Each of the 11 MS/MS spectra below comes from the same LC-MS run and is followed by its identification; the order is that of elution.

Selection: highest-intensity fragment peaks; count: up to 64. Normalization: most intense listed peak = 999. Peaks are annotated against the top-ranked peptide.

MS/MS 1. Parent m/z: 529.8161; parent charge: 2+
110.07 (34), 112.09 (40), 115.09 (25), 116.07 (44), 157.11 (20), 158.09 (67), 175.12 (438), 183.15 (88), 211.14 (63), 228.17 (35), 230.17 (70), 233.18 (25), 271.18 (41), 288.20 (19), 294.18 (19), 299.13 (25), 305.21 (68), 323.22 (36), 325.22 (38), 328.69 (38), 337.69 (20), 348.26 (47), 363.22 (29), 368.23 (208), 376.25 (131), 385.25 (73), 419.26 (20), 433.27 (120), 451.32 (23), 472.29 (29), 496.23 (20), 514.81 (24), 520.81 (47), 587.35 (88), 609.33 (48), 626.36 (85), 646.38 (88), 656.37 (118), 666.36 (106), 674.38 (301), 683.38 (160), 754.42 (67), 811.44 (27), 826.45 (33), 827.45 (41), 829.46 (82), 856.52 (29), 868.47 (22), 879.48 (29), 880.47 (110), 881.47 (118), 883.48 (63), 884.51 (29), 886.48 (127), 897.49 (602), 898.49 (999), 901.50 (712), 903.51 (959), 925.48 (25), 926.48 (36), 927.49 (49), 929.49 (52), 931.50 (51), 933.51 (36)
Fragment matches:
175.12	y1 +R
288.20	y2 +L
385.25	y3 +P
472.29	y4 +S
626.36	y6 +PG
683.38	y7 +G
376.25	b1 +[TMTpro]-A
433.27	b2 +G
587.35	b4 +PG
674.38	b5 +S
884.51	b7 +PL
157.11	y1-H2O
158.09	y1-NH3
271.18	y2-NH3
368.23	y3-NH3
609.33	y6-NH3
666.36	y7-NH3
656.37	b5-H2O
348.26	a1
646.38	a5
856.52	a7
520.81	precursor-H2O++
299.13	internal GPGS
112.09	Imm-R-NH3
305.21	whole tag
Best match: [TMTpro]-AGPGSPLR (confidence 0.99)
Molecular formula: C40[13C]7H80N12[15N]2O13 | Order taken from the database: P3-G4

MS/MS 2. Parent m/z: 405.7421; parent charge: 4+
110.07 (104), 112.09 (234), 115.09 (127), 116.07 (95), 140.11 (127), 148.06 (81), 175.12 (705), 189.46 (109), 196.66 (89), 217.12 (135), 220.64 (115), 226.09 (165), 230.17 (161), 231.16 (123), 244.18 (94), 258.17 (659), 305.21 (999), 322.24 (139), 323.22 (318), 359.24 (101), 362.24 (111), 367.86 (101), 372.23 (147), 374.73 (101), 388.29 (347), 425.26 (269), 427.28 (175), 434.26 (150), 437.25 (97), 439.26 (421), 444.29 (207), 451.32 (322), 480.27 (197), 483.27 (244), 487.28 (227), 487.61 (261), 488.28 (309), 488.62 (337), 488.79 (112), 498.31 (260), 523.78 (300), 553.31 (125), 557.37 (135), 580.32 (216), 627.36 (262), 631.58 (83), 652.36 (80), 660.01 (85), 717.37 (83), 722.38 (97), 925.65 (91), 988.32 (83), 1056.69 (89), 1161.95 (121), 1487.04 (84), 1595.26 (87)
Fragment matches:
175.12	y1 +R
258.17	y4++ +ALR
372.23	y6++ +VE
480.27	y8++ +SE
523.78	y9++ +S
580.32	y10++ +L
231.16	b1++ +[TMTpro]-R
374.73	b4++ +LSS
439.26	b5++ +E
488.79	b6++ +V
553.31	b7++ +E
427.28	y3-NH3
498.31	y4-NH3
627.36	y5-NH3
557.37	b2-NH3
112.09	Imm-R-NH3
305.21	whole tag
Best match: [TMTpro]-RLSSEVEALRR (confidence 0.99)
Molecular formula: C62[13C]7H123N21[15N]2O21 | Order taken from the database: A8-R10

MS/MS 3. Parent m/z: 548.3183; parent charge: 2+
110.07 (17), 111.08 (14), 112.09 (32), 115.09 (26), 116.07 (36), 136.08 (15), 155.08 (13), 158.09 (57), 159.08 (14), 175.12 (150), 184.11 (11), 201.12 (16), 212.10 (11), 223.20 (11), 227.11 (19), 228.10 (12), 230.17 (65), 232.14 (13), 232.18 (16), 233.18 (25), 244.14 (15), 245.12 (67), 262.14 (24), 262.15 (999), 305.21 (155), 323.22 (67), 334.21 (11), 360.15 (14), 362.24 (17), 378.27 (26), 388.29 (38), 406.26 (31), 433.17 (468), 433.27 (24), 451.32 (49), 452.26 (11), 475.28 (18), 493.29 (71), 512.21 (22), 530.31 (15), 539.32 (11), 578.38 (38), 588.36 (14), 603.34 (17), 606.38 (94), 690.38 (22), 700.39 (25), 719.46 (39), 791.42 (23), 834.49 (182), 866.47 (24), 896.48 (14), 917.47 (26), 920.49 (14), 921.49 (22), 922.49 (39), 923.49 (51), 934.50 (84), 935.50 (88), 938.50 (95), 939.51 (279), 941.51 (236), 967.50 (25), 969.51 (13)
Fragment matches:
175.12	y1 +R
262.15	y2 +S
603.34	y5 +LID
690.38	y6 +S
406.26	b1 +[TMTpro]-T
493.29	b2 +S
606.38	b3 +L
719.46	b4 +I
834.49	b5 +D
158.09	y1-NH3
244.14	y2-H2O
245.12	y2-NH3
360.15	y3-NH3
475.28	b2-H2O
588.36	b3-H2O
378.27	a1
578.38	a3
539.32	precursor-H2O++
201.12	internal SL
112.09	Imm-R-NH3
305.21	whole tag
Best match: [TMTpro]-TSLIDSR (confidence 0.99)
Molecular formula: C40[13C]7H83N11[15N]2O16 | Order taken from the database: none

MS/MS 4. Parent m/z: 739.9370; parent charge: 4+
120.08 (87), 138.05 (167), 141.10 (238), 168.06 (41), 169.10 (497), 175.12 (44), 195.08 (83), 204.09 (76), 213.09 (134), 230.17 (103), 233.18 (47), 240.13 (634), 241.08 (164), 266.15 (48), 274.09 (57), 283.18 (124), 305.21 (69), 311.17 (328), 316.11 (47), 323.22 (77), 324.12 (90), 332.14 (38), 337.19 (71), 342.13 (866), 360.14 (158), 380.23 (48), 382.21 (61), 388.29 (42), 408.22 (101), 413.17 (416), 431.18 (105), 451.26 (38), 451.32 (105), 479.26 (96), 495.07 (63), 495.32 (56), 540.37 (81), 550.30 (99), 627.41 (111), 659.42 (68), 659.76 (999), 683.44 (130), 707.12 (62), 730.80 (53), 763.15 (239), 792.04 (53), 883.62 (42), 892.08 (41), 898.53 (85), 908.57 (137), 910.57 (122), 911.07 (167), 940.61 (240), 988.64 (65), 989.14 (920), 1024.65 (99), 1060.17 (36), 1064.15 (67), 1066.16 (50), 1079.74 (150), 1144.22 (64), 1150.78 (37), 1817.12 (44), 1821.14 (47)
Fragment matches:
451.32	y1 +K[TMTpro]
883.62	y2 +K[TMTpro]
1079.74	y4 +PV
540.37	y4++
1150.78	y5 +A
792.04	y6++ +K[TMTpro]
892.08	y8++ +AE
940.61	y9++ +P
627.41	y9+++
989.14	y10++ +P
659.76	y10+++
1024.65	y11++ +A
683.44	y11+++
1060.17	y12++ +A
707.12	y12+++
730.80	y13+++ +A
1144.22	y14++ +P
763.15	y14+++
360.14	b3 +[Acetyl]-SET
431.18	b4 +A
241.08	b2-H2O
342.13	b3-H2O
413.17	b4-H2O
332.14	a3
141.10	internal AP-CO
169.10	internal AP
240.13	internal APA
266.15	internal APP
311.17	internal APAA
337.19	internal PAAP
408.22	internal PAAPA
479.26	internal PAAPAA
898.53	internal PPAEK[TMTpro]A
305.21	whole tag
Best match: [Acetyl]-SETAPAAPAAAPPAEK[TMTpro]APVK[TMTpro]K[TMTpro] (confidence 0.99)
Molecular formula: C115[13C]21H225N27[15N]6O38 | Order taken from the database: S1-T3, P5-A7, A14-E15, P18-V19

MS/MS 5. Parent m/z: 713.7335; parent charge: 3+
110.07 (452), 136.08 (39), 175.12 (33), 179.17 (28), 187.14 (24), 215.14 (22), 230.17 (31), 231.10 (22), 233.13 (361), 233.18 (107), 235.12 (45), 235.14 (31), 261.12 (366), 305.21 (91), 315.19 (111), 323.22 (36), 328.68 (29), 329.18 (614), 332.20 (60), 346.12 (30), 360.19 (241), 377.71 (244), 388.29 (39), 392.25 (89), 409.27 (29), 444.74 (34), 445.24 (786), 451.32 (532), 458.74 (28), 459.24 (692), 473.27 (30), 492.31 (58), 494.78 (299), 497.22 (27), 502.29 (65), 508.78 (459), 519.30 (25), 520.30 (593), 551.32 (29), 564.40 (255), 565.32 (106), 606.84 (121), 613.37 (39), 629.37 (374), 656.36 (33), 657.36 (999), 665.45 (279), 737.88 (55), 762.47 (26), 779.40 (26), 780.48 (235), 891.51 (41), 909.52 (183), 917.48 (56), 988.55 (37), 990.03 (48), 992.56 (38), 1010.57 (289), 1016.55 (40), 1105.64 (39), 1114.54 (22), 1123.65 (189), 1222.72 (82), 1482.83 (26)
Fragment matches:
451.32	y1 +K[TMTpro]
564.40	y2 +L
665.45	y3 +T
780.48	y4 +D
909.52	y5 +E
1010.57	y6 +T
1123.65	y7 +L
1222.72	y8 +V
1482.83	y10 +PY
392.25	b1 +[TMTpro]-S
520.30	b2 +Q
657.36	b3 +H
329.18	b3++
377.71	b4++ +P
917.48	b5 +Y
459.24	b5++
1016.55	b6 +V
508.78	b6++
565.32	b7++ +L
737.88	b10++ +TED
762.47	y4-H2O
891.51	y5-H2O
992.56	y6-H2O
1105.64	y7-H2O
502.29	b2-H2O
606.84	b8-H2O++
779.40	b11-H2O++
492.31	a2
629.37	a3
988.55	a6
187.14	internal LT-CO
215.14	internal LT
231.10	internal TE
233.13	internal PY-CO
235.12	internal HP
261.12	internal PY
346.12	internal TED
360.19	internal PYV
473.27	internal PYVL
110.07	Imm-H
136.08	Imm-Y
305.21	whole tag
Best match: [TMTpro]-SQHPYVLTEDTLK[TMTpro] (confidence 0.99)
Molecular formula: C84[13C]14H157N19[15N]4O29 | Order taken from the database: none

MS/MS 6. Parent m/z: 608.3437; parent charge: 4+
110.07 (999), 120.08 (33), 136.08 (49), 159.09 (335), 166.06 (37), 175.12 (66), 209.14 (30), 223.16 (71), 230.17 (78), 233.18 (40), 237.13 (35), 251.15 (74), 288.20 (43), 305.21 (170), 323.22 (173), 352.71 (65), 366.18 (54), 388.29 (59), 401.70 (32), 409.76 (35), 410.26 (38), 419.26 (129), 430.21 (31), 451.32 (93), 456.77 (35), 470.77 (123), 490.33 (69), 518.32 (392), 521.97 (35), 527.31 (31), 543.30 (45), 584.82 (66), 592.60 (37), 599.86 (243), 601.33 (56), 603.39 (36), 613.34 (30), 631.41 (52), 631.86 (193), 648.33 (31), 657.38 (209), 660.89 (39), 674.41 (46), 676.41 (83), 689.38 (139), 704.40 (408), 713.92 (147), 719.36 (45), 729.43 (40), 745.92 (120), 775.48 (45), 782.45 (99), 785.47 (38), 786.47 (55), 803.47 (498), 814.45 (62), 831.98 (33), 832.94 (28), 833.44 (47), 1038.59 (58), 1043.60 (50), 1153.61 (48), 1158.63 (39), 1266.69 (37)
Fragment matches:
451.32	y1 +K[TMTpro]
631.86	y9++
689.38	y10++ +D
745.92	y11++ +L
814.45	y12++ +H
543.30	y12+++
419.26	b1 +[TMTpro]-N
518.32	b2 +V
704.40	b3 +W
803.47	b4 +V
470.77	b5++ +H
527.31	b6++ +L
584.82	b7++ +D
613.34	b8++ +G
631.41	y3-CH4SO
599.86	y9-CH4SO++
657.38	y10-CH4SO++
713.92	y11-CH4SO++
782.45	y12-CH4SO++
490.33	a2
676.41	a3
775.48	a4
209.14	internal VH-CO
223.16	internal HL-CO
237.13	internal VH
251.15	internal HL
366.18	internal HLD
110.07	Imm-H
159.09	Imm-W
305.21	whole tag
Best match: [TMTpro]-NVWVHLDGPGVTRPM[Oxidation]K[TMTpro] (confidence 0.99)
Molecular formula: C97[13C]14H178N26[15N]4O28S | Order taken from the database: P9-M15

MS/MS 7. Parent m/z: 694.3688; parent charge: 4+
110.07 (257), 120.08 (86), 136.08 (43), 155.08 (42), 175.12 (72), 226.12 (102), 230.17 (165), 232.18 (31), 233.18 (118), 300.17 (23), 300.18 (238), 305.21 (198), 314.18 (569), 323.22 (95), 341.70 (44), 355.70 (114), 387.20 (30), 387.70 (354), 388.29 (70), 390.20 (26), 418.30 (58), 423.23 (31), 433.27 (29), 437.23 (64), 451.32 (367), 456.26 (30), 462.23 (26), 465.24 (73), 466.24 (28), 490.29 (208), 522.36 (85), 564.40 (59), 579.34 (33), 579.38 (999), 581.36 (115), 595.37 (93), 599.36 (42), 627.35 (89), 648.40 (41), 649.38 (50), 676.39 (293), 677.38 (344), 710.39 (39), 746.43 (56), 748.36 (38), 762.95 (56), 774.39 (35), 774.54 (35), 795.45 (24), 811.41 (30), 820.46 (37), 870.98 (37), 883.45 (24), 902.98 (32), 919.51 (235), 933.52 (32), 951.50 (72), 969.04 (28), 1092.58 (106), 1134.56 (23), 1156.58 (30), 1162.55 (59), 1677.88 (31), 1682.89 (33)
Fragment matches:
175.12	y1 +R
1156.58	y10
902.98	y13++ +TDK[TMTpro]
951.50	y14++ +P
433.27	b2 +[TMTpro]-GA
490.29	b3 +G
627.35	b4 +H
314.18	b4++
774.39	b5 +M[Oxidation]
387.70	b5++
437.23	b6++ +V
811.41	y7-CH4SO
1092.58	y10-CH4SO
870.98	y13-CH4SO++
919.51	y14-CH4SO++
710.39	b5-CH4SO
599.36	a4
649.38	internal TDK[TMTpro]
746.43	internal PTDK[TMTpro]
110.07	Imm-H
120.08	Imm-F
305.21	whole tag
Best match: [TMTpro]-GAGHM[Oxidation]VPTDK[TMTpro]PLAAFTM[Oxidation]FSR (confidence 0.90)
Molecular formula: C111[13C]14H198N28[15N]4O34S2 | Order taken from the database: G1-A2, T8-K10, P11-S19

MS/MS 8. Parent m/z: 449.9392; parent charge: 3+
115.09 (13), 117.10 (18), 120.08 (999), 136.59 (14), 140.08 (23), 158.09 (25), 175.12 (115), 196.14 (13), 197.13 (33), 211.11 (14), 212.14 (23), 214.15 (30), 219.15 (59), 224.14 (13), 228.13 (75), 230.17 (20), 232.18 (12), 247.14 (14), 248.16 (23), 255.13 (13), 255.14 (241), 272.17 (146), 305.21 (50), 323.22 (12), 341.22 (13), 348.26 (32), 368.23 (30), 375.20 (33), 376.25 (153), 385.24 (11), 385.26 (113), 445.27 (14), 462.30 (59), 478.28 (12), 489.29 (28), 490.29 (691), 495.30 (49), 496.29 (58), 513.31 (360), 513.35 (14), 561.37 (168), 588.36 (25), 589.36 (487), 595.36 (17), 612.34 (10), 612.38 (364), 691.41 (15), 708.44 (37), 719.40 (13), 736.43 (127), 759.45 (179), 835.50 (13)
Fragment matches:
175.12	y1 +R
272.17	y2 +P
136.59	y2++
385.26	y3 +L
513.31	y4 +Q
612.38	y5 +V
759.45	y6 +F
376.25	b1 +[TMTpro]-A
490.29	b2 +N
589.36	b3 +V
736.43	b4 +F
835.50	b5 +V
158.09	y1-NH3
255.14	y2-NH3
368.23	y3-NH3
495.30	y4-H2O
496.29	y4-NH3
595.36	y5-NH3
478.28	y8-NH3++
719.40	b4-NH3
348.26	a1
462.30	a2
561.37	a3
708.44	a4
219.15	internal VF-CO
228.13	internal VQ
247.14	internal VF
341.22	internal VQL
375.20	internal FVQ
120.08	Imm-F
305.21	whole tag
Best match: [TMTpro]-ANVFVQLPR (confidence 0.99)
Molecular formula: C56[13C]7H103N15[15N]2O15 | Order taken from the database: none

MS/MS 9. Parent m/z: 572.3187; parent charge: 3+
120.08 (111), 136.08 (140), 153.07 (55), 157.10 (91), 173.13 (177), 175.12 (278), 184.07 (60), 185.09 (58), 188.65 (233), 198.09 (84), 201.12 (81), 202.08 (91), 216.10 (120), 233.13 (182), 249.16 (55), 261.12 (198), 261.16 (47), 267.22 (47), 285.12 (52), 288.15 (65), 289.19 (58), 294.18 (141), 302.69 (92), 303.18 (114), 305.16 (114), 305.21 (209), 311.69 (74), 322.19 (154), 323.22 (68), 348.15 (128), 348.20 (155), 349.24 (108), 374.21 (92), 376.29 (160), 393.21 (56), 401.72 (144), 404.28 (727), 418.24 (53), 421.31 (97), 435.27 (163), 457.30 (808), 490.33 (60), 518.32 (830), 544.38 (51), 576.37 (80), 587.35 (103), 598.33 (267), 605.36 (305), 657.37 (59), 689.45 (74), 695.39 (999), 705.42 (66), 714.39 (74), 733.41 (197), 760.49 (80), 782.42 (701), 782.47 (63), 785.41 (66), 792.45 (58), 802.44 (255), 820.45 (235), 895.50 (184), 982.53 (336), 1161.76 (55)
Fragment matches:
175.12	y1 +R
322.19	y2 +F
435.27	y3 +L
598.33	y4 +Y
695.39	y5 +P
348.20	y5++
782.42	y6 +S
895.50	y7 +L
982.53	y8 +S
404.28	b1 +[TMTpro]-V
518.32	b2 +N
605.36	b3 +S
733.41	b4 +Q
820.45	b5 +S
305.16	y2-NH3
418.24	y3-NH3
587.35	b3-H2O
802.44	b5-H2O
376.29	a1
490.33	a2
705.42	a4
792.45	a5
157.10	internal SP-CO
173.13	internal SL-CO
184.07	internal NS-H2O
185.09	internal SP
198.09	internal SQ-H2O
201.12	internal SL
202.08	internal NS
216.10	internal SQ
233.13	internal PY-CO
261.12	internal PY
261.16	internal LF
288.15	internal SLS
348.15	internal SPY
374.21	internal PYL
120.08	Imm-F
136.08	Imm-Y
305.21	whole tag
Best match: [TMTpro]-VNSQSLSPYLFR (confidence 0.99)
Molecular formula: C72[13C]7H124N18[15N]2O22 | Order taken from the database: none

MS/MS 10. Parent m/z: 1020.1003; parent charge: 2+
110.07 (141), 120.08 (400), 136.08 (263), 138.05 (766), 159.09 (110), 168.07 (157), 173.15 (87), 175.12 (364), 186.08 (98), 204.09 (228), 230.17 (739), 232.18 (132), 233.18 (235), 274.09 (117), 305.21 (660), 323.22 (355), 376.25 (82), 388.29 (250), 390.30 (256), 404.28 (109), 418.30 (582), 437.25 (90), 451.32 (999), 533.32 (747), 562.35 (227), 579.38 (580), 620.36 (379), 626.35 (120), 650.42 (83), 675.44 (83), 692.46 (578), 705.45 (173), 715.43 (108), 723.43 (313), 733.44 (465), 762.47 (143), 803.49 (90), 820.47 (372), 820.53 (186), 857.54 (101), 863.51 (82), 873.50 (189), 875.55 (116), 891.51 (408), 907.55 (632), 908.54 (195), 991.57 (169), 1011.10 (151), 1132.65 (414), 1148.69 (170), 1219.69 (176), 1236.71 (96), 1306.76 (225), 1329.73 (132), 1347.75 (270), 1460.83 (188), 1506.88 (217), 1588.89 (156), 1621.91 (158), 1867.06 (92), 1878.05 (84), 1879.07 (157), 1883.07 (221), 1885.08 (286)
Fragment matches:
451.32	y1 +K[TMTpro]
579.38	y2 +Q
692.46	y3 +L
907.55	y5 +SQ
1148.69	y7 +QL
1306.76	y9 +SA
1506.88	y11 +SL
1621.91	y12 +D
418.30	b1 +[TMTpro]-I
533.32	b2 +D
620.36	b3 +S
733.44	b4 +L
820.47	b5 +S
891.51	b6 +A
1132.65	b8 +QL
1347.75	b10 +SQ
1460.83	b11 +L
1588.89	b12 +Q
562.35	y2-NH3
675.44	y3-NH3
803.49	y4-NH3
715.43	b4-H2O
873.50	b6-H2O
1329.73	b10-H2O
390.30	a1
705.45	a4
863.51	a6
1011.10	precursor-H2O++
305.21	whole tag
Best match: [TMTpro]-IDSLSAQLSQLQK[TMTpro] (confidence 0.99)
Molecular formula: C77[13C]14H157N19[15N]4O28 | Order taken from the database: Q7-L8, S9-Q10

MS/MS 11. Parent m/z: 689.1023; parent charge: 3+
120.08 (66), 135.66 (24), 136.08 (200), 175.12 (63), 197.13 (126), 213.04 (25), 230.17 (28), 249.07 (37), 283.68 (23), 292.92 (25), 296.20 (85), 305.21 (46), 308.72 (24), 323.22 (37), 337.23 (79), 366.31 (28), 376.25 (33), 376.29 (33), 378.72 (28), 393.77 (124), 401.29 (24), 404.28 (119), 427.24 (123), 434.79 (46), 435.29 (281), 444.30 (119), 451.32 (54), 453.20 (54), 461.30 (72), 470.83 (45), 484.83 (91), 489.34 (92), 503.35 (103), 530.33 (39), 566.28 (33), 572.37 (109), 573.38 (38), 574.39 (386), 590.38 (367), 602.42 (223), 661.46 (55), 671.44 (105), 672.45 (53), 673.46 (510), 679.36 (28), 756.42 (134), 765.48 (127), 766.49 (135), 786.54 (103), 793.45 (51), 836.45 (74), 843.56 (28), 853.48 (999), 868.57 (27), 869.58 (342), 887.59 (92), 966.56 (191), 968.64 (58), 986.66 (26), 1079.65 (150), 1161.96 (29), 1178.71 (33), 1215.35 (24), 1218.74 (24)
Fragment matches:
175.12	y1 +R
401.29	y3 +LL
530.33	y4 +E
756.42	y6 +PE
378.72	y6++
853.48	y7 +P
427.24	y7++
966.56	y8 +L
1079.65	y9 +L
1178.71	y10 +V
461.30	b2 +[TMTpro]-GV
574.39	b3 +L
673.46	b4 +V
786.54	b5 +L
887.59	b6 +T
986.66	b7 +V
836.45	y7-NH3
869.58	b6-H2O
968.64	b7-H2O
453.20	internal PPEE
566.28	internal PPEEL
305.21	whole tag
Best match: [TMTpro]-GVLVLTVLLPPEELLR (confidence 0.98)
Molecular formula: C91[13C]7H170N20[15N]2O25 | Order taken from the database: G1-V2, P11-E12

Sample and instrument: organism=Homo sapiens. The digest was prepared with trypsin. Mass spectrometer Orbitrap Exploris 480, fragmentation HCD.